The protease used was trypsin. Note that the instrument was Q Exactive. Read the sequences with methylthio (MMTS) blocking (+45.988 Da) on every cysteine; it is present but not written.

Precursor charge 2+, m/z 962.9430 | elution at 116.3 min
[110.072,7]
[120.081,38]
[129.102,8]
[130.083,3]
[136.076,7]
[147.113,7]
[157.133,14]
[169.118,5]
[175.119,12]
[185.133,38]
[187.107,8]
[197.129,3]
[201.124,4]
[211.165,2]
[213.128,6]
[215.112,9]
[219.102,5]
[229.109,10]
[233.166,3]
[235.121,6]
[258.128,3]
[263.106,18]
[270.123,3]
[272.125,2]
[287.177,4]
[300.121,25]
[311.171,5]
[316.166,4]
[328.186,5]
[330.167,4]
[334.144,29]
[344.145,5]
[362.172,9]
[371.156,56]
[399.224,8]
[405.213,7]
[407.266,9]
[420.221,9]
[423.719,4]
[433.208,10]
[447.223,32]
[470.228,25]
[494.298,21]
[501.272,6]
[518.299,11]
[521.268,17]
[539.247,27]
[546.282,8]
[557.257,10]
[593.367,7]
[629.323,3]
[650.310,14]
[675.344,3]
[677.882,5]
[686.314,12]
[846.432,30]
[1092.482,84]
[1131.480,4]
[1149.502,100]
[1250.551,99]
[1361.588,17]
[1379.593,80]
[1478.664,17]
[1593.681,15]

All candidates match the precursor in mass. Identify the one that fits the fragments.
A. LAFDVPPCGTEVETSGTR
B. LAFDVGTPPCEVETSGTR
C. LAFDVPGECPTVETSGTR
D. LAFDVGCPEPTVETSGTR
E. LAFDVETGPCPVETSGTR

Candidate E: LAFDVETGPCPVETSGTR. Ion types: b and y; matched: 9 for A, 9 for B, 9 for C, 9 for D and 12 for E.

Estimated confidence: secure, 99%
Explained peaks: 175.119 (y1 +R), 420.221 (y4 +SGT), 521.268 (y5 +T), 650.310 (y6 +E), 846.432 (y8 +PV), 1092.482 (y10 +PC), 1149.502 (y11 +G), 1250.551 (y12 +T), 1379.593 (y13 +E), 1478.664 (y14 +V), 1593.681 (y15 +D), 447.223 (b4), 1361.588 (y13-H2O), 157.133 (a2), 197.129 (int. PV), 330.167 (int. VET), 344.145 (int. DVE), 362.172 (int. FDV), 433.208 (int. AFDV), 120.081 (imm(F))